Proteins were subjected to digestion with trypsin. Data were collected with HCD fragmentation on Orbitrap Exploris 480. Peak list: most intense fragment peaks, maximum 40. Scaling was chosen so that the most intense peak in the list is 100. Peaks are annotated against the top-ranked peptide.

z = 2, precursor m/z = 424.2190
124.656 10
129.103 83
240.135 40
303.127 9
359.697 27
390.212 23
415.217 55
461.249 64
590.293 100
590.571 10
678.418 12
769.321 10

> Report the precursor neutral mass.
Result 846.423 Da; calc: (m/z − 1.00728) × 2.

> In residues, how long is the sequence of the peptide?
Its length is 7 residues.

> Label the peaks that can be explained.
y3 +SQR (390.212), y4 +A (461.249), y5 +E (590.293), y6++ +K (359.697), b2-H2O (240.135), precursor-H2O++ (415.217)

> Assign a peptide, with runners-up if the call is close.
EKEASQR
Posterior probability: 0.99

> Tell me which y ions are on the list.
y3, y4, y5 and y6.

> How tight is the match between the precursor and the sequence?
Error in ppm: +4.6 (calculated m/z 424.2170).

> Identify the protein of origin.
2Fe-2S ferredoxin-type iron-sulfur binding domain protein (DEACI_1596, A0A8S0VWJ5), residues 172 to 178.

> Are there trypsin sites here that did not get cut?
Number missed: 1, directly after K2.